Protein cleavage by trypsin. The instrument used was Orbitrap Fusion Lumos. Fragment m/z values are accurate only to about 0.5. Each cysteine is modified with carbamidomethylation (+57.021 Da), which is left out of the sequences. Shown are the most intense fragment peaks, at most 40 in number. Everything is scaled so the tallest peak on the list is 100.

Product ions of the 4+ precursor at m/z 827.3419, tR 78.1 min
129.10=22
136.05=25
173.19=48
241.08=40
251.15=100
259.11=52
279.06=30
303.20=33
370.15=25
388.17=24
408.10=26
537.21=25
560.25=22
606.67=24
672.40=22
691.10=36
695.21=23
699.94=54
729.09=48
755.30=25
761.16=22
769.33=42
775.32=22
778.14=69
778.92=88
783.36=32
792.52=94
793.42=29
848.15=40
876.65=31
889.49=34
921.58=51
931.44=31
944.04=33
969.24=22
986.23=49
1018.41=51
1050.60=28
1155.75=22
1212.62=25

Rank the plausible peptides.
- DYEEELANDQEEEEGQGEGHENQSQEQR: 99%

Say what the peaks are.
136.05,imm(Y)
251.15,a2
279.06,b2
303.20,y2
388.17,y6++
408.10,b3
537.21,b4
560.25,y4
606.67,y10++
699.94,y12++
761.16,b6-H2O
775.32,y6
792.52,y14++
889.49,y7
921.58,y16++
986.23,y17++
1018.41,y8
1050.60,y18++
1212.62,y10

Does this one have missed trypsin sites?
No.

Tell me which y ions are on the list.
y2, y4, y6, y7, y8, y10, y12, y14, y16, y17 and y18.

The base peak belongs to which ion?
The peak at m/z 251.15 is assigned to a2, which represents the first 2 residues (DY), charge 1+, minus CO.

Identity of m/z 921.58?
mz=921.58; ion=y16++; description=the last 16 residues (EEGQGEGHENQSQEQR), charge 2+